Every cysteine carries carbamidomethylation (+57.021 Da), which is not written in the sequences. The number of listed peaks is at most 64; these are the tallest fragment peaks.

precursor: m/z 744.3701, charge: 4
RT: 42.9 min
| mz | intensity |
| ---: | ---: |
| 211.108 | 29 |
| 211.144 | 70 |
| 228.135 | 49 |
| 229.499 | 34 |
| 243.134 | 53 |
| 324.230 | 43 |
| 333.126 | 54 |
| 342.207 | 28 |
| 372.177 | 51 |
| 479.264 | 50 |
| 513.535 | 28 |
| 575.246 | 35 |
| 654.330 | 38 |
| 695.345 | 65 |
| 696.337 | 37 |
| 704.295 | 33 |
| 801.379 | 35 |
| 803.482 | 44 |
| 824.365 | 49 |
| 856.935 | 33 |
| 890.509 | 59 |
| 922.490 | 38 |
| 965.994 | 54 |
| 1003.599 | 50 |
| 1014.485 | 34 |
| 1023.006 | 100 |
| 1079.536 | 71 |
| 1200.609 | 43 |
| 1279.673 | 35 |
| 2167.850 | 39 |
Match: MSNLEEIIDSLQNAHKDDILSEFANK
How sure: 90%
Other candidates: none in contention
Molecular formula: C127H204N34O46S
Theoretical neutral mass: 2973.4390 Da
Intensity explained: 46%
Bond coverage: 8 of 25
Observed mass: 2973.451 Da
Fragment assignments: y18²⁺ = 1023.01, y19²⁺ = 1079.54, y6 = 695.35, b3 = 333.13, int LEE = 372.18, y4 = 479.26, y21²⁺ = 1200.61, y11 = 1279.67, b5 = 575.25, y18-NH3²⁺ = 1014.49, y15-NH3²⁺ = 856.94, b6 = 704.30, int IID = 342.21

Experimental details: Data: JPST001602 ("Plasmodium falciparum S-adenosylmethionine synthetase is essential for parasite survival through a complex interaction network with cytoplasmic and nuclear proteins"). Recorded for this sample: organism: Plasmodium falciparum; strain: NF54; extract: streptavidin pull-down of biotinylated proteins; method: nanoLC-MS/MS Orbitrap Exploris 480 DDA positive mode. The protein sample was treated with trypsin for digestion. Fragmented by HCD.